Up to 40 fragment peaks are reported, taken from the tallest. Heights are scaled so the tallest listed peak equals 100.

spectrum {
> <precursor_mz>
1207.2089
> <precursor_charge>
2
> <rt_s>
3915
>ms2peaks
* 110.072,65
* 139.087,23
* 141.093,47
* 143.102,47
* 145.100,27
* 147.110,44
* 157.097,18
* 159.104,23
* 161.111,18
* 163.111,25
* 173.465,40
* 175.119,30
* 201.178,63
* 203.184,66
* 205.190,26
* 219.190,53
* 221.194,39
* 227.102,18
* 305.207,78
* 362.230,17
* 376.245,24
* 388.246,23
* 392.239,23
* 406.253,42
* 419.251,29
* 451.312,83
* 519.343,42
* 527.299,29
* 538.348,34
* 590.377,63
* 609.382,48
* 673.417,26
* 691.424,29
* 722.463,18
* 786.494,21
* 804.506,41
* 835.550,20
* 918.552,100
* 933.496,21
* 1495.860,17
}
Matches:
1. [+304.2054]-TLATLNPESSLFIIASK[+304.2054] - 99%
Modifications: an iTRAQ 8-plex tag on the N-terminus and an iTRAQ 8-plex tag on K17
Chemical formula: C96[13C]14H185N25[15N]2O32
Precursor error: -2.4 ppm
Intensity explained: 39%
Cleavages seen: 11 of 16
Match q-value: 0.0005
Order taken from the database: P7-F12
Fragment ions: 451.31 (y(1)) | 538.35 (y(2)) | 609.38 (y(3)) | 722.46 (y(4)) | 835.55 (y(5)) | 1495.86 (y(11)) | 406.25 (b(1)) | 519.34 (b(2)) | 590.38 (b(3)) | 691.42 (b(4)) | 804.51 (b(5)) | 918.55 (b(6)) | 673.42 (b(4)-H2O) | 786.49 (b(5)-H2O)

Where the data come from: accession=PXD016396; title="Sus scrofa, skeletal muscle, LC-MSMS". The origin of the sample is Sus scrofa domesticus. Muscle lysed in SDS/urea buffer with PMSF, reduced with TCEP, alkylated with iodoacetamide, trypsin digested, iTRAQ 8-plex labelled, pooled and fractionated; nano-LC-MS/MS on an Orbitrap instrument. Sample conditions: run type: fraction series; strain: Duroc x Landrace x Large White crossbred; material: longissimus dorsi skeletal muscle; multiplexed diets: control (1.31% lysine), lysine deficiency (0.83% lysine), lysine rescue, pooled reference; fraction: 10. The proteins underwent trypsin digestion. Fragment spectra were generated by HCD and measured on Orbitrap Fusion.